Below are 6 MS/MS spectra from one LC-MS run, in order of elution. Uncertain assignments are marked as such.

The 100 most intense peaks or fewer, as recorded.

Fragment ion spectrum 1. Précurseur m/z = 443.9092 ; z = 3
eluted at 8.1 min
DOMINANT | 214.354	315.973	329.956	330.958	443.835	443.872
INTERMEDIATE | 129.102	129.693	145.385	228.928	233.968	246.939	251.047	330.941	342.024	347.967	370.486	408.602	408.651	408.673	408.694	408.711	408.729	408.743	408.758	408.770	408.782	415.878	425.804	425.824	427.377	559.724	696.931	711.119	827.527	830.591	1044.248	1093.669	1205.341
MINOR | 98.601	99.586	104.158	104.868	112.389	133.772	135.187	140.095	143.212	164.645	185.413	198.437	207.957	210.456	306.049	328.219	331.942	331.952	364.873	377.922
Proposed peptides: unknown

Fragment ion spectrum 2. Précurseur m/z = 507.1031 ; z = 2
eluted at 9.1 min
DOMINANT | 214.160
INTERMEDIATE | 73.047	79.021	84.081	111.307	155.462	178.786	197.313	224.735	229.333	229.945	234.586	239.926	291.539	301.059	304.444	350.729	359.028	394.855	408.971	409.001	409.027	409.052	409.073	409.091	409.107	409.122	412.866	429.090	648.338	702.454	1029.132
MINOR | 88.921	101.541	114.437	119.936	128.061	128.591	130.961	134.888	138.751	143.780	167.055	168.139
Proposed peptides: unknown

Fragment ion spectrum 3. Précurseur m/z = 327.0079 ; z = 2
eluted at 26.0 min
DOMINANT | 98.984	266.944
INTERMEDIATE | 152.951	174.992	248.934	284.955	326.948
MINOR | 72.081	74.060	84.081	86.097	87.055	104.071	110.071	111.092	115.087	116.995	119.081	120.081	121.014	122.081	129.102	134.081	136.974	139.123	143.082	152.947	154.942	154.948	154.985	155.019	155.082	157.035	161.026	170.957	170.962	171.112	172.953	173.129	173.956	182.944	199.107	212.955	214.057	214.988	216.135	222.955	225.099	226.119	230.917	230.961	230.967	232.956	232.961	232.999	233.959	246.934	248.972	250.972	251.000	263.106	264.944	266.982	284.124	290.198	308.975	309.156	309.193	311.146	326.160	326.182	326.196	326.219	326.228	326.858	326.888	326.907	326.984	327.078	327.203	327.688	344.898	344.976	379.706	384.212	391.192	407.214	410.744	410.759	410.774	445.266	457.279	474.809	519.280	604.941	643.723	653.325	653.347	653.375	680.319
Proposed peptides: unknown

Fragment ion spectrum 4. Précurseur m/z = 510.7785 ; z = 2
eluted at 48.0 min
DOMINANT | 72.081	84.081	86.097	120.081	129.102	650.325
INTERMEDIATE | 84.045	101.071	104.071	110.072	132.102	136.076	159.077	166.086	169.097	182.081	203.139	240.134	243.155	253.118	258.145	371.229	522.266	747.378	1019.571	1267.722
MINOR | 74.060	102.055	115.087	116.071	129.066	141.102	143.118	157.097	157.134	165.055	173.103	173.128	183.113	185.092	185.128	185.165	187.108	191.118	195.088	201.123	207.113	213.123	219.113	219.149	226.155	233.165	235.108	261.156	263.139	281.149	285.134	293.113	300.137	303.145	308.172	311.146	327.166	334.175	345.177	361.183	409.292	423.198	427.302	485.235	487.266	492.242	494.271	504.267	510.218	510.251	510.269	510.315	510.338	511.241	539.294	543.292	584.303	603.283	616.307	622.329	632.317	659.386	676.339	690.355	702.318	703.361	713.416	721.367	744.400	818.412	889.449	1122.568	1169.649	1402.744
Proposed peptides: {"GHLDVQPAAL": "98%"}
Interpreted peaks:
m/z 132.102: y1
m/z 203.139: y2
m/z 371.229: y4
m/z 195.088: b2
m/z 308.172: b3
m/z 423.198: b4
m/z 522.266: b5
m/z 650.325: b6
m/z 747.378: b7
m/z 818.412: b8
m/z 889.449: b9
m/z 185.128: y2-H2O
m/z 632.317: b6-H2O
m/z 494.271: a5
m/z 622.329: a6
m/z 240.134: PAA internal
m/z 72.081: immonium V
m/z 84.045: immonium Q-NH3
m/z 86.097: immonium L/I
m/z 101.071: immonium Q
m/z 110.072: immonium H
Probably mixed in: KAFVNVQKELAHF (3+, m/z 510.95): y1 166.086, y2 303.145, y4 487.266, y5 616.307, b6 659.386, y6 744.400, y12 1402.744

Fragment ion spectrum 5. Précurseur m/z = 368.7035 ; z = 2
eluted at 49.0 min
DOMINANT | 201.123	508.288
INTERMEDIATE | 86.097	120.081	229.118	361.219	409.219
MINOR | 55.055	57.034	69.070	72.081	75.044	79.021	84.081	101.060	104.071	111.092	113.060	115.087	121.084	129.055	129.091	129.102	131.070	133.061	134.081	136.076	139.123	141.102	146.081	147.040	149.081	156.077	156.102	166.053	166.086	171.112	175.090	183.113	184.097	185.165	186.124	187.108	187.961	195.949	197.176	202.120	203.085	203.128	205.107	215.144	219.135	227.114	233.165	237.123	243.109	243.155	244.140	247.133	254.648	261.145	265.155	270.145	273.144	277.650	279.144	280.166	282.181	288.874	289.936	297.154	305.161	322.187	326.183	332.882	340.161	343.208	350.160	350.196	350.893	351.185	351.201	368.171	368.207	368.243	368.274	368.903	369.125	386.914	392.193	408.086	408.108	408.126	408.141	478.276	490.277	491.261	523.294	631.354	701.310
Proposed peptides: unknown

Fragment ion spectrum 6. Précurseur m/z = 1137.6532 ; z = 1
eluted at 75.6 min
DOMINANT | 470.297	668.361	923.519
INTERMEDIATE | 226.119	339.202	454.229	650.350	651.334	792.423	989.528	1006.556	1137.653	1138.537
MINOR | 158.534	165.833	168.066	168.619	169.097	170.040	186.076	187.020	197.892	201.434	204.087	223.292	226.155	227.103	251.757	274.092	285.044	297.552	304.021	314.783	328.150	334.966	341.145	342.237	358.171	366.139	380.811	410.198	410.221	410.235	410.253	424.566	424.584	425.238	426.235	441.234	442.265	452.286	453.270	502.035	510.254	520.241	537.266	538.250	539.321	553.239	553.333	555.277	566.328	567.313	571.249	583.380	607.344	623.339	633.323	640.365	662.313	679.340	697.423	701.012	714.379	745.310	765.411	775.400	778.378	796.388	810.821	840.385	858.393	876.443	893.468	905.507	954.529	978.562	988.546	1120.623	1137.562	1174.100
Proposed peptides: {"ITPENLPQIL": "99%"}
Interpreted peaks:
m/z 470.297: y4
m/z 583.380: y5
m/z 697.423: y6
m/z 923.519: y8
m/z 441.234: b4
m/z 555.277: b5
m/z 668.361: b6
m/z 765.411: b7
m/z 893.468: b8
m/z 1006.556: b9
m/z 452.286: y4-H2O
m/z 905.507: y8-H2O
m/z 537.266: b5-H2O
m/z 538.250: b5-NH3
m/z 650.350: b6-H2O
m/z 651.334: b6-NH3
m/z 876.443: b8-NH3
m/z 988.546: b9-H2O
m/z 989.528: b9-NH3
m/z 640.365: a6
m/z 978.562: a9
m/z 1120.623: precursor-NH3
m/z 1137.653: precursor
m/z 226.119: PQ internal
m/z 227.103: PE internal
m/z 328.150: TPE internal
m/z 339.202: LPQ internal
m/z 341.145: PEN internal
m/z 454.229: PENL internal
m/z 679.340: PENLPQ internal

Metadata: The study's record names Homo sapiens and Human immunodeficiency virus 1. Conditions of this sample: strain: CD4.221-C*12:02; material: B lymphoblastoid cells; treatment: HIV-1 NL4-3 PolV472A infection; genotype: virus Pol V472A mutant; time: 3 days post infection; extract: HLA class I peptides (W6/32 immunoprecipitation); fraction: odd fraction pool. These peptides were analyzed without prior protease digestion. The measurements were made on Q Exactive HF.